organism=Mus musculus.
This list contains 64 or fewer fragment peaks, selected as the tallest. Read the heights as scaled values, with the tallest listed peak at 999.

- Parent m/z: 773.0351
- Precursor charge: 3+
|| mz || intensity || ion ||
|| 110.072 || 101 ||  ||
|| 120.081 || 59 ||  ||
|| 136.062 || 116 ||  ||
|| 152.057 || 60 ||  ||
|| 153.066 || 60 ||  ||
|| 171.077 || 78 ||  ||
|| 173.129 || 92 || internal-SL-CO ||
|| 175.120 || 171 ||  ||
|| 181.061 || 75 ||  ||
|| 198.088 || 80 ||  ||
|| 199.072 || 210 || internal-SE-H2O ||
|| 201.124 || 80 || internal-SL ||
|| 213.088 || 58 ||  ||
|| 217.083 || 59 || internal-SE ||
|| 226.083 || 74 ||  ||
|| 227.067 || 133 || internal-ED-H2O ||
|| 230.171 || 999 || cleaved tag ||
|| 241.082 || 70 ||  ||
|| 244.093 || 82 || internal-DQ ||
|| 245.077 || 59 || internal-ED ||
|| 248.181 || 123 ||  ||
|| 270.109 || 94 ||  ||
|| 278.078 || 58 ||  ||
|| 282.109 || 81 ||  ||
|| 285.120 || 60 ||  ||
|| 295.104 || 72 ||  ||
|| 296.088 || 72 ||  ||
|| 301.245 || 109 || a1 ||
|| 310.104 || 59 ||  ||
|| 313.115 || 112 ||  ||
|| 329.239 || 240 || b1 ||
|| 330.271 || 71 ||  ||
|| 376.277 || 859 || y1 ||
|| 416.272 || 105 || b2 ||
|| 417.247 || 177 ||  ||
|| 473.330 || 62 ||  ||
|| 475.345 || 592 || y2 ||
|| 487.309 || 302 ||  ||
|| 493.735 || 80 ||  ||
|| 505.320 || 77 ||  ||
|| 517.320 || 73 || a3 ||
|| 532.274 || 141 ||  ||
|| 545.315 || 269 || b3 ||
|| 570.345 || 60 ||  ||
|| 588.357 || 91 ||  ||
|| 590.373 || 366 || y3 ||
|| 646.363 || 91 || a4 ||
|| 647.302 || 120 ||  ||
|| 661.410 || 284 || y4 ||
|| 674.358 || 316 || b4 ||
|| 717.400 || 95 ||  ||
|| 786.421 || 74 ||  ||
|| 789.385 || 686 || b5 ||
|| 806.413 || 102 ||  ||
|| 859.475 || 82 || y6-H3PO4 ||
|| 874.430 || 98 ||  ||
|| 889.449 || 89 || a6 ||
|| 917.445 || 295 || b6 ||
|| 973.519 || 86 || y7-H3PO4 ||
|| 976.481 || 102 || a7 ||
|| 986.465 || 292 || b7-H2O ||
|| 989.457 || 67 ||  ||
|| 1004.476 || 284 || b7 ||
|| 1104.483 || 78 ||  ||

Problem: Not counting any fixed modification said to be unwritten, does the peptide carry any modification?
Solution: Yes. Modification list: a TMT 6/10/11-plex tag on the N-terminus, phosphorylation on S11 and a TMT 6/10/11-plex tag on K16.

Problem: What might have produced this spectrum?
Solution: [TMT6plex]-VSEEDQSLENS[Phospho]EADVK[TMT6plex] (95%)

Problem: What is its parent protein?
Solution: ATP-binding cassette sub-family A member 2 (Abca2, P41234), residues 1321 to 1336.